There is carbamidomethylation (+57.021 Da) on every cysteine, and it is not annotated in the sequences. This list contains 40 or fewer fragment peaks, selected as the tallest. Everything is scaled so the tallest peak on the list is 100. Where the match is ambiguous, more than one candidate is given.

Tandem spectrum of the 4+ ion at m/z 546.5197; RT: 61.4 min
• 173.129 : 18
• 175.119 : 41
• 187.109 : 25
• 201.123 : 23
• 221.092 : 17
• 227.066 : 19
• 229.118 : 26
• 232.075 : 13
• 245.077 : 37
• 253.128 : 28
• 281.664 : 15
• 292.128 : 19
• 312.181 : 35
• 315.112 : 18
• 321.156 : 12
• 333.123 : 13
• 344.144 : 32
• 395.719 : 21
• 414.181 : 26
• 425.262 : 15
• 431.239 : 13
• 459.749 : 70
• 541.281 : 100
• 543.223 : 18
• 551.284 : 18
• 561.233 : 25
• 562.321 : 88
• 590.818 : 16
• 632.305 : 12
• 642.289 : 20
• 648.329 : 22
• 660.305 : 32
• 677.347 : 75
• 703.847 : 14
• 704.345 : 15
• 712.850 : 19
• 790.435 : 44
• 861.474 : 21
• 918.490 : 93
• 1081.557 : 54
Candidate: ACTVEVVEDVYGAIDHIHR
Conf.: 99%
Error: +0.9 ppm | Matched intensity: 93% | Order not shown by the fragments: A1-C2, V4-E5
Assigned peaks: 173.129 is internal TV-CO; 175.119 is y(1); 201.123 is internal TV; 221.092 is internal YG; 227.066 is internal ED-H2O; 229.118 is internal VE; 232.075 is b(2); 245.077 is internal ED; 281.664 is y(4)++; 292.128 is internal YGA; 312.181 is y(2); 315.112 is b(3)-H2O; 333.123 is b(3); 344.144 is internal VED; 395.719 is y(6)++; 414.181 is b(4)-H2O; 425.262 is y(3); 431.239 is y(7)++; 459.749 is y(8)++; 541.281 is y(9)++; 543.223 is b(5)-H2O; 561.233 is b(5); 562.321 is y(4); 590.818 is y(10)++; 632.305 is a(6); 642.289 is b(6)-H2O; 648.329 is y(11)++; 660.305 is b(6); 677.347 is y(5); 703.847 is y(12)-H2O++; 704.345 is y(12)-H2O++ M+1; 712.850 is y(12)++; 790.435 is y(6); 861.474 is y(7); 918.490 is y(8); 1081.557 is y(9)

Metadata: The sample is from Arabidopsis thaliana. Protein digestion was performed with trypsin. Mass spectrometer: Q Exactive. Fragmentation method: HCD.